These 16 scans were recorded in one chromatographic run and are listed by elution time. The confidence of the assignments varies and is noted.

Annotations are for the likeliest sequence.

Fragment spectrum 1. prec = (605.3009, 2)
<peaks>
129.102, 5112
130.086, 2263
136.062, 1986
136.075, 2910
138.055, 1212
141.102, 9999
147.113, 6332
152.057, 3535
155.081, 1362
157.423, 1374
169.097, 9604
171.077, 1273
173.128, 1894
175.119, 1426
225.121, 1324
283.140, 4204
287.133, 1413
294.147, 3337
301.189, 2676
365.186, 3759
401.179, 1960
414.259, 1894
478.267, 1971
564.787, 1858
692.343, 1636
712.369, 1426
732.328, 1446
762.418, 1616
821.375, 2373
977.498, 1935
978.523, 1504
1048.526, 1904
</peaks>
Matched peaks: 147.113 y1 +K, 294.147 y2 +M(+15.99), 365.186 y3 +A, 478.267 y4 +I, 712.369 y6 +AY, 169.097 b2 +PA, 283.140 b3 +N, 732.328 b7, 129.102 y1-H2O, 130.086 y1-NH3, 301.189 y3-CH4SO, 762.418 y7-CH4SO, 977.498 y9-CH4SO, 141.102 a2, 287.133 internal ANT, 401.179 internal ANTN, 136.075 immonium Y
Ranking:
  PANTNAYIAM(+15.99)K 0.99

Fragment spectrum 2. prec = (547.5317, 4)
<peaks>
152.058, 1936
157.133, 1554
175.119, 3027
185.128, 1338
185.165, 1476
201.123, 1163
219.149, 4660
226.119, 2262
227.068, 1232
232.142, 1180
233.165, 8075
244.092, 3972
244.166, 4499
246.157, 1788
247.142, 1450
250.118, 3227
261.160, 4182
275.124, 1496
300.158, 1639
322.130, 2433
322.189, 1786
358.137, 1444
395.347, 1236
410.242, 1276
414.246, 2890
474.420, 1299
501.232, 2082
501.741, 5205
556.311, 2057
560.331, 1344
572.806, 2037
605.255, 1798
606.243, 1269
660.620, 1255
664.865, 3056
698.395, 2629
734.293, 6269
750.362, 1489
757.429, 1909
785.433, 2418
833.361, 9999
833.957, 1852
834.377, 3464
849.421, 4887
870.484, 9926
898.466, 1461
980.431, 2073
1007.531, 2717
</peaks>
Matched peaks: 175.119 y1 +R, 870.484 y7, 1007.531 y8 +H, 572.806 y9 2+ +H, 664.865 y11 2+ +AI, 785.433 y14 2+ +GAI, 833.957 y15 2+ +P, 556.311 y15 3+, 244.092 b2 +DQ, 358.137 b3 +N, 227.068 b2-NH3, 226.119 internal PGA, 300.158 internal VAE, 322.189 internal AIH, 410.242 internal PGAIA
Ranking:
  DQNYPGAIAIHHPNVAEK(+57.02)R 0.65

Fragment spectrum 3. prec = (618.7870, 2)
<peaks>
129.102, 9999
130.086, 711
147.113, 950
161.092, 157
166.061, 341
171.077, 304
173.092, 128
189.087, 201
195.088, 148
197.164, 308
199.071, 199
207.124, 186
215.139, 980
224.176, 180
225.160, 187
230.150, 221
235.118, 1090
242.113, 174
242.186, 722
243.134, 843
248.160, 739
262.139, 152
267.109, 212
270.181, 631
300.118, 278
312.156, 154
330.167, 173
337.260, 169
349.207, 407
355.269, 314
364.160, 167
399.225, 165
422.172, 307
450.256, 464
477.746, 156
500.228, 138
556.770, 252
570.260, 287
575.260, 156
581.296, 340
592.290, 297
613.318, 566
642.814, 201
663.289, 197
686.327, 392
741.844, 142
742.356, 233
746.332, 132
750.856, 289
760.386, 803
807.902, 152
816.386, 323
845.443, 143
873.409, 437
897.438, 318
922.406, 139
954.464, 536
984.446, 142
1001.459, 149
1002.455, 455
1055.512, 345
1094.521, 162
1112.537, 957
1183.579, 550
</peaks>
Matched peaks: 147.113 y1 +K, 262.139 y2 +D, 422.172 y3 +C(+57.02), 816.386 y7, 873.409 y8 +G, 1002.455 y9 +E, 570.260 y10 2+ +H, 235.118 b2 +PH, 364.160 b3 +E, 129.102 y1-H2O, 130.086 y1-NH3, 984.446 y9-H2O, 500.228 b5-H2O, 207.124 a2
Ranking:
  PHEGPPTVC(+57.02)DK 0.99

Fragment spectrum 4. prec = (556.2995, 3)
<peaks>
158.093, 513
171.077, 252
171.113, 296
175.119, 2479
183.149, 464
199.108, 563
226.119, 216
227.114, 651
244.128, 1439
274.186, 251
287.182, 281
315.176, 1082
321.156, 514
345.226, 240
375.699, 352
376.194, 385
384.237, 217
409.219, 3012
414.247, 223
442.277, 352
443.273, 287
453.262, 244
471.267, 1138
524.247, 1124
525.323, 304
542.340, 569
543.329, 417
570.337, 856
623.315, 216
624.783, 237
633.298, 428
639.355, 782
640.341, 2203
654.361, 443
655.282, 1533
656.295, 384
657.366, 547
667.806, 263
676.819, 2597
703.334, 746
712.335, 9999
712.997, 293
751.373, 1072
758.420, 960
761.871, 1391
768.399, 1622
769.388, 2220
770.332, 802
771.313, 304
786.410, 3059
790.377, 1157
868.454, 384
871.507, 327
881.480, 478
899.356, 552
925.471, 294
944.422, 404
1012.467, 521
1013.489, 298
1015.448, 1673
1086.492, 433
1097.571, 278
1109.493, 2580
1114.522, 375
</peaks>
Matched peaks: 175.119 y1 +R, 274.186 y2 +V, 345.226 y3 +A, 442.277 y4 +P, 543.329 y5 +T, 640.341 y6 +D(-18.01), 768.399 y7 +Q, 881.480 y8 +L, 1097.571 y10 +SE, 384.237 b3 +RLN, 471.267 b4 +S, 570.337 b5 +V, 657.366 b6 +S, 786.410 b7 +E, 158.093 y1-NH3, 525.323 y5-H2O, 623.315 y6-NH3, 751.373 y7-NH3, 375.699 y7-H2O 2+, 376.194 y7-NH3 2+, 453.262 b4-H2O, 639.355 b6-H2O, 769.388 b7-NH3, 443.273 a4, 542.340 a5, 758.420 a7
Ranking:
  RLNSVSELQD(-18.01)TPAVR 0.75
  RLNSVSELQDT(-18.01)PAVR 0.10
Localization is not certain.

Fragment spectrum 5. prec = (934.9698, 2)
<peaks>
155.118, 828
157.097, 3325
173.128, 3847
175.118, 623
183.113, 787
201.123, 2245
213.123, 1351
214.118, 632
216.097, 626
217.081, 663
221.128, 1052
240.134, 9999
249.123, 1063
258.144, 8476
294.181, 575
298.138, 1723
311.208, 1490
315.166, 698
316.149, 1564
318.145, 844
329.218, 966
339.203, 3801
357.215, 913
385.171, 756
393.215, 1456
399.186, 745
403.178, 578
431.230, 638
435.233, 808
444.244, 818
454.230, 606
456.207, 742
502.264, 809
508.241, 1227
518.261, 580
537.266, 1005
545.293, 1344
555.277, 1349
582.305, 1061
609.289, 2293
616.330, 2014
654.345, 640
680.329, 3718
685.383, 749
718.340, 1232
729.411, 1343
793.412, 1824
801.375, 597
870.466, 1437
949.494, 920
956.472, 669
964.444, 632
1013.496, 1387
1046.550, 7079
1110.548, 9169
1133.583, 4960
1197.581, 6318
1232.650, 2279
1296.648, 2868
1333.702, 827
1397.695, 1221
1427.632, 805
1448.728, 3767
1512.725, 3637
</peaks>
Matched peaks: 393.215 y3 +M(+15.99)VK, 508.241 y4 +D, 609.289 y5 +T, 680.329 y6 +A, 793.412 y7 +I, 956.472 y8 +Y, 1013.496 y9 +G, 1110.548 y10 +P, 1197.581 y11 +S, 1296.648 y12 +V, 1397.695 y13 +T, 1512.725 y14 +N(+0.98), 157.097 b2 +GV, 258.144 b3 +T, 357.215 b4 +V, 444.244 y4-CH4SO, 545.293 y5-CH4SO, 616.330 y6-CH4SO, 729.411 y7-CH4SO, 949.494 y9-CH4SO, 1046.550 y10-CH4SO, 1133.583 y11-CH4SO, 1232.650 y12-CH4SO, 1333.702 y13-CH4SO, 1448.728 y14-CH4SO, 240.134 b3-H2O, 339.203 b4-H2O, 454.230 b5-H2O, 555.277 b6-H2O, 654.345 b7-H2O, 329.218 a4, 173.128 internal VT-CO, 183.113 internal VT-H2O, 201.123 internal VT, 217.081 internal N(+0.98)T, 298.138 internal TVN(+0.98)-H2O, 316.149 internal TVN(+0.98), 318.145 internal PGY, 403.178 internal N(+0.98)TVS, 431.230 internal PGYI, 502.264 internal PGYIA
Ranking:
  GVTVN(+0.98)TVSPGYIATDM(+15.99)VK 0.99

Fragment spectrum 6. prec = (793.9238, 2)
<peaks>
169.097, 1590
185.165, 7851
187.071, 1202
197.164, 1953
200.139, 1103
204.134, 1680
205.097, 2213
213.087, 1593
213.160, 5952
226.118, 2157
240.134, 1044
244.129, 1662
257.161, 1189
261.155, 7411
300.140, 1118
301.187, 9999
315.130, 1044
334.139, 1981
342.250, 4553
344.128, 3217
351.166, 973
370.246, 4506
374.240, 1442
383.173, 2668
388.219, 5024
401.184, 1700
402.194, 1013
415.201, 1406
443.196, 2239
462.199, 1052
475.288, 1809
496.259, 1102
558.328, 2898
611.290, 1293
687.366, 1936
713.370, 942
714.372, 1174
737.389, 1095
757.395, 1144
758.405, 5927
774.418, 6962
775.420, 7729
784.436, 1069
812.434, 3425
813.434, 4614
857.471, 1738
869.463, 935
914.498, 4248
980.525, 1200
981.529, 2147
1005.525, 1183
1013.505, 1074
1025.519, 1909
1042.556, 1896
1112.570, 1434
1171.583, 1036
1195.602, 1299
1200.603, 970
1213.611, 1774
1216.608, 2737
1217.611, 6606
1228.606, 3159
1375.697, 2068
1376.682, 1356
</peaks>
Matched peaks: 261.155 y2 +NK, 374.240 y3 +I, 475.288 y4 +T, 774.418 y7 +PAM, 1216.608 y11, 200.139 b2 +KA, 257.161 b3 +G, 370.246 b4 +L, 713.370 b7 +PDM, 812.434 b8 +V, 980.525 b10 +PA, 244.129 y2-NH3, 757.395 y7-NH3, 240.134 b3-NH3, 342.250 a4, 784.436 a8, 300.140 internal PAM, 344.128 internal PDM, 401.184 internal PAMT, 443.196 internal PDMV, 611.290 internal PDMVPA, 714.372 b7 M+1, 775.420 y7 M+1, 813.434 b8 M+1, 981.529 b10 M+1, 1217.611 y11 M+1
Ranking:
  KAGLPDMVPAMTINK via the M+1 peak 0.99

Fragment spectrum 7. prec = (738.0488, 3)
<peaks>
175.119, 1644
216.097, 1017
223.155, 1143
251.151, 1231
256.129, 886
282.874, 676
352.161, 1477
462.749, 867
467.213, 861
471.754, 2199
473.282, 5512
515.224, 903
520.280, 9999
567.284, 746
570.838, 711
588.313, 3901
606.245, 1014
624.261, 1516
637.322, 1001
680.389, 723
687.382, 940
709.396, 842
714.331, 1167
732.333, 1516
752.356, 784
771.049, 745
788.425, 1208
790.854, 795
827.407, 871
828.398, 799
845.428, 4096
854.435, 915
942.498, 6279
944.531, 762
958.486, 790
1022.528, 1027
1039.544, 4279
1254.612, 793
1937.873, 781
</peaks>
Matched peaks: 175.119 y1 +R, 473.282 y4 +GQI, 588.313 y5 +N(+0.98), 687.382 y6 +V, 788.425 y7 +T, 942.498 y9 +PG, 471.754 y9 2+, 1039.544 y10 +P, 520.280 y10 2+, 732.333 b8, 845.428 b9 +I, 958.486 b10 +L, 462.749 y9-H2O 2+, 1022.528 y10-NH3, 352.161 b5-H2O, 515.224 b6-H2O, 714.331 b8-H2O, 827.407 b9-H2O, 828.398 b9-NH3, 216.097 internal SQ, 256.129 internal GPT
Ranking:
  GGGPTYQAILSQPPGTVN(+0.98)GQIR 0.90

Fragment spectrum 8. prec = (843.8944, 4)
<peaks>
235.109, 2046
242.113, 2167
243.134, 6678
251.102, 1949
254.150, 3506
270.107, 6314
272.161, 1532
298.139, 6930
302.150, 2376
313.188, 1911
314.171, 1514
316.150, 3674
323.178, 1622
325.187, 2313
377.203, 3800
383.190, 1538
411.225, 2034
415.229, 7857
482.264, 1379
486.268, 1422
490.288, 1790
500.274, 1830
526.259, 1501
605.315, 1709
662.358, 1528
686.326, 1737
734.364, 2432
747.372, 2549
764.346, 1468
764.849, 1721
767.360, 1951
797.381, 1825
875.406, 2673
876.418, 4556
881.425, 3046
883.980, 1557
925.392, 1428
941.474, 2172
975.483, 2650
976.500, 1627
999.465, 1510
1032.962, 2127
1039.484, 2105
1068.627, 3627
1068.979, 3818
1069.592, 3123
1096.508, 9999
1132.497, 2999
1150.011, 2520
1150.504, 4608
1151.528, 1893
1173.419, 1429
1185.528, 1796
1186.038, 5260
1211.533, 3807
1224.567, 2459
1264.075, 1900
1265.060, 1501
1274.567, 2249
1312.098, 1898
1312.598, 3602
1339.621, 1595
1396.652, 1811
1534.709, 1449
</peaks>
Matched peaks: 526.259 y4, 797.381 y7 +AAE, 999.465 y9 +AM, 1096.508 y10 +P, 1211.533 y11 +D, 1396.652 y12 +K(+57.02), 767.360 y13 2+ +H, 1032.962 y17 2+, 1150.011 y19 2+ +YA, 1185.528 y20 2+ +A, 1312.098 y23 2+ +PGV, 316.150 b3 +DLS, 500.274 b5 +LA, 298.139 b3-H2O, 411.225 b4-H2O, 482.264 b5-H2O, 242.113 internal SPG, 254.150 internal PGV, 272.161 internal SLA, 325.187 internal PGVA, 1150.504 y19 2+ M+1, 1312.598 y23 2+ M+1
Ranking:
  DLSLAYSPGVAYAC(+57.02)EEIHK(+57.02)DPAMAAEYTSR 0.35
  DLSLAYSPGVAYAC(+57.02)EEIH(+57.02)KDPAMAAEYTSR 0.05
Localization is not certain.

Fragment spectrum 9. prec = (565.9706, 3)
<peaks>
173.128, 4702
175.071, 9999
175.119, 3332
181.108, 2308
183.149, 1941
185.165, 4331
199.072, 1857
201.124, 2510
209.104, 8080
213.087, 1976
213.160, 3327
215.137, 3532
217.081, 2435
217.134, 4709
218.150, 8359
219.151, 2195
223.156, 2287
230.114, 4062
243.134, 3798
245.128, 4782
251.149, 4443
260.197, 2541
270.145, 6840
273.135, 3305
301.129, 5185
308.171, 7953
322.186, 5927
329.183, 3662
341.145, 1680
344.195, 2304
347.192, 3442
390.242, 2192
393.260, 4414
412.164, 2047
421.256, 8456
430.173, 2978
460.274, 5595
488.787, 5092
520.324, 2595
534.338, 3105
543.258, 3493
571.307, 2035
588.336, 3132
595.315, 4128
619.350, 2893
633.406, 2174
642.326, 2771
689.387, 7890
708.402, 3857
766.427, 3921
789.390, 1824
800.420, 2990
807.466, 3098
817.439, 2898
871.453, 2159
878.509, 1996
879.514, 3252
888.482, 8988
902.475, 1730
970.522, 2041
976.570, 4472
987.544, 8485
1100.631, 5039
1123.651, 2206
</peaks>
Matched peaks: 175.119 y1 +R, 766.427 y7, 879.514 y8 +L, 976.570 y9 +P, 488.787 y9 2+
Ranking:
  NDPFVFPLGAGH(+57.02)VIR 0.35

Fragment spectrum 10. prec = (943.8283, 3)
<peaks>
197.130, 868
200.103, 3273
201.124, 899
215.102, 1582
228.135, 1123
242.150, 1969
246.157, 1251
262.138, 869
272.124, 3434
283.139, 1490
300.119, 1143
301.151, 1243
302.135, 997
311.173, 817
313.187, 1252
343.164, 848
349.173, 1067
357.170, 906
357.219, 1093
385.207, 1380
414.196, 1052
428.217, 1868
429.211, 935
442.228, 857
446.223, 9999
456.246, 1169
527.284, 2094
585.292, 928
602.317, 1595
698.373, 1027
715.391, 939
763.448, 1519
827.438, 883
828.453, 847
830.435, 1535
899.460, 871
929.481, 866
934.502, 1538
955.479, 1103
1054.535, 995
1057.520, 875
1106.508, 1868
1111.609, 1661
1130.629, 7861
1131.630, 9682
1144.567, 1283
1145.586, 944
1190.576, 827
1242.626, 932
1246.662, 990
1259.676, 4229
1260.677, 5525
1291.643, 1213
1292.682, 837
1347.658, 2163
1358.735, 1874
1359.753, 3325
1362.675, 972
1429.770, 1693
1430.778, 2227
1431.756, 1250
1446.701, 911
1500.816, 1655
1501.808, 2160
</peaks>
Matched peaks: 262.138 y2 +DK, 349.173 y3 +S, 446.223 y4 +P, 602.317 y6 +GV, 715.391 y7 +I, 830.435 y8 +D, 929.481 y9 +V, 1144.567 y11 +SQ, 1291.643 y12 +F, 1362.675 y13 +A, 200.103 b2 +AQ, 301.151 b3 +T, 899.460 b9, 1111.609 b11 +VL, 428.217 y4-H2O, 215.102 y4-NH3 2+, 527.284 y5-H2O, 585.292 y6-NH3, 698.373 y7-NH3, 456.246 y9-H2O 2+, 283.139 b3-H2O, 300.119 internal PSD, 385.207 internal VDIG, 429.211 internal EGGK(+57.02)
Ranking:
  AQTIGEGGK(+57.02)VLEQVAFSQVDIGVPSDK 0.70

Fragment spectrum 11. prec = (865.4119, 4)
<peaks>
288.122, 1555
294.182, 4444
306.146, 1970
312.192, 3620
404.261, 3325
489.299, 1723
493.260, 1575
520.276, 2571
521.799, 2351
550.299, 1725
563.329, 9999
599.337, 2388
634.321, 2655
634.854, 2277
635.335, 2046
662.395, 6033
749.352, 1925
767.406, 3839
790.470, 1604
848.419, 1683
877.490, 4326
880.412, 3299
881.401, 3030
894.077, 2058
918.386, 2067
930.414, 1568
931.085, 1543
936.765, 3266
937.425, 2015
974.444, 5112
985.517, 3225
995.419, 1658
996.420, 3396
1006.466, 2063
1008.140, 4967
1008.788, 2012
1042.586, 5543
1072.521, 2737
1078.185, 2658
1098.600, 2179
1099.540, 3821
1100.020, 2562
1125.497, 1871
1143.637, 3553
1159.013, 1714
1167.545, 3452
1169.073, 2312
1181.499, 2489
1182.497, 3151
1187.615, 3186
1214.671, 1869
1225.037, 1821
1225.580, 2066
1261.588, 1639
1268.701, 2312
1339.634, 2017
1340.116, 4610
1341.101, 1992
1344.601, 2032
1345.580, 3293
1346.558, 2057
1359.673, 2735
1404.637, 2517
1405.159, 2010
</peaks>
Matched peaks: 563.329 y5, 662.395 y6 +V, 790.470 y7 +Q, 877.490 y8 +S, 1187.615 y10 +YF, 1359.673 y12 +GD, 880.412 y15 2+ +RED, 1167.545 y19 2+, 1225.037 y20 2+ +D, 1339.634 y23 2+ +GTA, 1261.588 b12, 1159.013 y19-NH3 2+, 306.146 b3-H2O, 520.276 b5-H2O, 294.182 internal PLT-H2O, 312.192 internal PLT
Ranking:
  EPPLTLEGTADHWNHREDGDYFSQVGALFR via the M+1 peak 0.85

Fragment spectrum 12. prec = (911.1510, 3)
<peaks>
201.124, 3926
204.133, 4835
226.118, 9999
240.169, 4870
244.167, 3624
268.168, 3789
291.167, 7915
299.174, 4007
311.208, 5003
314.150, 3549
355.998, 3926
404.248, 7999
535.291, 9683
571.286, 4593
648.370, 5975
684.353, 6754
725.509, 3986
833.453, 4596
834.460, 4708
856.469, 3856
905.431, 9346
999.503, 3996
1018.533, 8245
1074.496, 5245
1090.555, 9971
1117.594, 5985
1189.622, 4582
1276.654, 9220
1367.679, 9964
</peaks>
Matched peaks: nothing assigned
Ranking: no peptide assigned

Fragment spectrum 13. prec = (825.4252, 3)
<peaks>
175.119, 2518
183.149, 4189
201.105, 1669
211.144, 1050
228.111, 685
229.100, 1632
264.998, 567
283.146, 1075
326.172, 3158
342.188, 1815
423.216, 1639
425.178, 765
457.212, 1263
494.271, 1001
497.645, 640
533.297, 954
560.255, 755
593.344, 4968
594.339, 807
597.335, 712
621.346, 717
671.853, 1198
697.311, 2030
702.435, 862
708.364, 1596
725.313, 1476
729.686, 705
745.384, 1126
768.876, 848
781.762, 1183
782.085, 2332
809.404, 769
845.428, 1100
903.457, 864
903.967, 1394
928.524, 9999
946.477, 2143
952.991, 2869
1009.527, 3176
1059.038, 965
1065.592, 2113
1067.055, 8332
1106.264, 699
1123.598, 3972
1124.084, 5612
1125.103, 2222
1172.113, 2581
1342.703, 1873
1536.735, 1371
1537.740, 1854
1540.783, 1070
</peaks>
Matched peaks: 175.119 y1 +R, 494.271 y4 +GVY, 593.344 y5 +V, 708.364 y6 +D, 845.428 y7 +H, 423.216 y7 2+, 946.477 y8 +T, 1536.735 y13, 768.876 y13 2+, 903.457 y15 2+ +LR, 952.991 y16 2+ +V, 1009.527 y17 2+ +I, 1067.055 y18 2+ +D, 1123.598 y19 2+ +I, 1172.113 y20 2+ +P, 229.100 b2 +MP, 342.188 b3 +I, 457.212 b4 +D, 201.105 a2, 183.149 internal PI-CO, 211.144 internal PI, 326.172 internal PID, 903.967 y15 2+ M+1, 1537.740 y13 M+1
Ranking:
  MPIDIVLRPGC(+57.02)YLTHDVGVYR 0.99

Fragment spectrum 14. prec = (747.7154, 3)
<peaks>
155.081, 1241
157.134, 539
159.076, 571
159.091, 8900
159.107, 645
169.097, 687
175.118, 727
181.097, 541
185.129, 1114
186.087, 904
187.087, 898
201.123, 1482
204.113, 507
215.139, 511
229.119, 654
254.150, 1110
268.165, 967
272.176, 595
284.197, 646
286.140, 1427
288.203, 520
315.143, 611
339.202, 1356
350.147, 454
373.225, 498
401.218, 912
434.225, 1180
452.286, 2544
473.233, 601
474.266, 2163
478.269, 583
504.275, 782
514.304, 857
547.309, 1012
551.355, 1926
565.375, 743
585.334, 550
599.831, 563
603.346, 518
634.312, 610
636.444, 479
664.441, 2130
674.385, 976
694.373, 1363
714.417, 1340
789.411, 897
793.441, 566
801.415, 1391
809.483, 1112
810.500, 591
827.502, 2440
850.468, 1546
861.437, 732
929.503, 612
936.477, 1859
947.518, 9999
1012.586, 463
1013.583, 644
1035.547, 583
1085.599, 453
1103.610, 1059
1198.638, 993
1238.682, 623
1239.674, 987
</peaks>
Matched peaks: 175.118 y1 +R, 288.203 y2 +I, 504.275 y4 +SE, 603.346 y5 +V, 674.385 y6 +A, 789.411 y7 +D, 936.477 y8 +F, 1035.547 y9 +V, 185.129 b2 +LA, 284.197 b3 +V, 585.334 y5-H2O, 478.269 b5-H2O, 850.468 b9-CH4SO, 157.134 a2
Ranking:
  LAVPDM(+15.99)ASLQYVFDAVSEIR via the M+1 peak 0.90

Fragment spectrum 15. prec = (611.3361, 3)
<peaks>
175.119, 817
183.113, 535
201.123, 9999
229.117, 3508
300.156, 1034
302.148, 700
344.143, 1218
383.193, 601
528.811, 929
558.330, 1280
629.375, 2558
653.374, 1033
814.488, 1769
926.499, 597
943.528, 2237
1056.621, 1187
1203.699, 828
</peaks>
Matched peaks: 175.119 y1 +R, 558.330 y6, 629.375 y7 +A, 814.488 y8 +K(+57.02), 943.528 y9 +E, 1056.621 y10 +I, 528.811 y10 2+, 1203.699 y11 +F, 229.117 b2 +DI, 344.143 b3 +D, 926.499 y9-NH3, 201.123 a2, 300.156 internal DLA
Ranking:
  DIDLATFIEK(+57.02)AAAGLAR 0.75

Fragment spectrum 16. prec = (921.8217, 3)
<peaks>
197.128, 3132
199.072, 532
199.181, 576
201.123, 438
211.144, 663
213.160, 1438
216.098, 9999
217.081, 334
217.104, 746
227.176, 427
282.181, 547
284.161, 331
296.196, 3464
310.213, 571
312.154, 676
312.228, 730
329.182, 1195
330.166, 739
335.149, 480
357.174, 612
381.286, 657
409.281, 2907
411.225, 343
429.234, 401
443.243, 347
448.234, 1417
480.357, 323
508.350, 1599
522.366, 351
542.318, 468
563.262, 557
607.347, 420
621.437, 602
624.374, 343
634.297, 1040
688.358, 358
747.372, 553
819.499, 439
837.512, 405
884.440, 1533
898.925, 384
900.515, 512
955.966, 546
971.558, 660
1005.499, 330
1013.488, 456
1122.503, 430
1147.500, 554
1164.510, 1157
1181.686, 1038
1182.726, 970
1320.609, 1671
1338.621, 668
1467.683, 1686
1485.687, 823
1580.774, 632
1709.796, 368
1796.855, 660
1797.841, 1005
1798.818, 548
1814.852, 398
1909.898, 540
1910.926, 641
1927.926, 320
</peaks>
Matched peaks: 900.515 y8, 971.558 y9 +A, 1181.686 y11 +PL, 227.176 b2 +LI, 542.318 b5 +VTD, 1580.774 b15, 409.281 b4-H2O, 199.181 a2
Ranking:
  LIVTDSVFSM(+15.99)DGDIAPLAALLEVAER via the M+2 peak 0.60

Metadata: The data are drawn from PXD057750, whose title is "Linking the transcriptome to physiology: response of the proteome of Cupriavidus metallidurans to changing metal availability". The analysed material came from Cupriavidus metallidurans CH34. The digest was prepared with trypsin. The spectra come from Orbitrap Exploris 480, and fragmentation was by HCD.